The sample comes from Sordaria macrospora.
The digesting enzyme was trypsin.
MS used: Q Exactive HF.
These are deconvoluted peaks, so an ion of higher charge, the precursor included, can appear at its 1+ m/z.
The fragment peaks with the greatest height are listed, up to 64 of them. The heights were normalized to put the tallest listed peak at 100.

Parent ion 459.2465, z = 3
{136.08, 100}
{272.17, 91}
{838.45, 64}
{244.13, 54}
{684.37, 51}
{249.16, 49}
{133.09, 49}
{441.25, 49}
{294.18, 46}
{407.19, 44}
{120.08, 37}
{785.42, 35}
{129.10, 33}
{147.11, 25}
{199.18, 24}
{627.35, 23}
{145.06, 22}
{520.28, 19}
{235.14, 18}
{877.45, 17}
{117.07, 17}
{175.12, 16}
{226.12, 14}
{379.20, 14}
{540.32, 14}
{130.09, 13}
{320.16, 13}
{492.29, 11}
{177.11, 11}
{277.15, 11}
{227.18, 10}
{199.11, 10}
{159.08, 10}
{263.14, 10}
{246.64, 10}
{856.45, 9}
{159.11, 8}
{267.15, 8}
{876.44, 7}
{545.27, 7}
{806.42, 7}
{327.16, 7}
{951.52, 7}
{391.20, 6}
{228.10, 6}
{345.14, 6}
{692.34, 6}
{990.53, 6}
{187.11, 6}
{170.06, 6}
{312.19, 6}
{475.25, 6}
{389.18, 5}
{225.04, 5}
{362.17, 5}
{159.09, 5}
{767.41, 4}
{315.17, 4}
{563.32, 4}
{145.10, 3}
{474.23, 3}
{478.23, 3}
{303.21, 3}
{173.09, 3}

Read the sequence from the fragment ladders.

Precursor m/z 459.2465, charge 3+, neutral mass 1374.718 Da.

Starting from water plus a proton (19.018), the y series reads from the C-terminus:
y1 147.11: +128.09 = K
y2 294.18: +147.07 = F
y3 441.25: +147.07 = F
y4 540.32: +99.07 = V
y5 627.35: +87.03 = S
y6 684.37: +57.02 = G
y7 785.42: +101.05 = T
MH+ exceeds the last y ion by 590.30, corresponding to an unresolved gap

Take a proton (1.007) as the start and read the b series from the N-terminus:
b2 145.06: +144.05 = possibly G + S
b3 244.13: +99.07 = V
b4 407.19: +163.06 = Y
b5 520.28: +113.09 = L/I

Between the cleavages of b 520.28 and y 785.42, by the precursor mass: 71.03 = A

These steps get as far as [gap 144.05]VYLATGSVFFK, leaving the gaps open. Read L as L or I.

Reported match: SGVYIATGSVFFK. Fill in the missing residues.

Gap 144.05 -> SG (144.053)
The whole peptide comes to 1374.718 Da, against 1374.718 measured.

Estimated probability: 99%
Explained peaks: 117.07 [a2]; 120.08 [imm(F)]; 129.10 [y1-H2O]; 130.09 [y1-NH3]; 136.08 [imm(Y)]; 145.06 [b2]; 145.10 [internal-AT-CO]; 147.11 [y1]; 159.08 [internal-TG]; 159.11 [internal-SV-CO]; 173.09 [internal-AT]; 187.11 [internal-SV]; 226.12 [b3-H2O]; 235.14 [internal-VY-CO]; 244.13 [b3]; 263.14 [internal-VY]; 277.15 [y2-NH3]; 294.18 [y2]; 320.16 [internal-GVY]; 379.20 [a4]; 389.18 [b4-H2O]; 391.20 [internal-GSVF]; 407.19 [b4]; 441.25 [y3]; 492.29 [a5]; 520.28 [b5]; 540.32 [y4]; 627.35 [y5]; 684.37 [y6]; 767.41 [y7-H2O]; 785.42 [y7]; 838.45 [y8-H2O]